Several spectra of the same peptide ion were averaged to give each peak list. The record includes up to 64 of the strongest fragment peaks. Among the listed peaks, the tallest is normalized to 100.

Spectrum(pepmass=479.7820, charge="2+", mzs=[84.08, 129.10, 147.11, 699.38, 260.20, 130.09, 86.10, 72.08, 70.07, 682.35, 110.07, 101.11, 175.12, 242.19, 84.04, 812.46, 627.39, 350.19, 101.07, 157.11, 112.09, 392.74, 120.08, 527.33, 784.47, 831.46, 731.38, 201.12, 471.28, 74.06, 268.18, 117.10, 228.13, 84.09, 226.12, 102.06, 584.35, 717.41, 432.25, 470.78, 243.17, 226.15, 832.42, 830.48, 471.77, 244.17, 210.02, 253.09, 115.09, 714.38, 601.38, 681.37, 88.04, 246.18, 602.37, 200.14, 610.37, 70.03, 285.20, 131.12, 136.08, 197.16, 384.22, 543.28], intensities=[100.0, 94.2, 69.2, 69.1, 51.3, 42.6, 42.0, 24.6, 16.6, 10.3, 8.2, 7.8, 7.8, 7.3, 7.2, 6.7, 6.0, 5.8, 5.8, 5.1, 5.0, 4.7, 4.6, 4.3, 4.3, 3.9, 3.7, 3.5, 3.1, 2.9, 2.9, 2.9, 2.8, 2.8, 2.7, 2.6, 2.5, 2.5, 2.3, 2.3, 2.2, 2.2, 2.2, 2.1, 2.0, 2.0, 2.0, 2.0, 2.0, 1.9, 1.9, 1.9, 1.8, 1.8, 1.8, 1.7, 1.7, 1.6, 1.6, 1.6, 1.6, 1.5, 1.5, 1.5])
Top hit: QLLEQSLK [fair, 70%]; else QEVDKVLK [speculative, 5%]; else none of these [speculative, 25%]
Fragment matches for the first candidate: 84.04: Imm-E-18, 84.08: Imm-K-17, 86.10: Imm-L/I, 101.07: a1, 101.11: Imm-K, 102.06: Imm-E, 129.10: y1-18, 130.09: y1-17, 147.11: y1, 201.12: internal SL, 242.19: y2-18, 243.17: y2-17, 260.20: y2, 350.19: y6-18(2+), 470.78: p-18(2+), 471.28: p-17(2+), 681.37: b6-18, 682.35: b6-17, 699.38: b6, 717.41: y6, 784.47: a7, 812.46: b7, 830.48: y7

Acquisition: Sample origin: Mus musculus. Spectra were acquired by HCD fragmentation.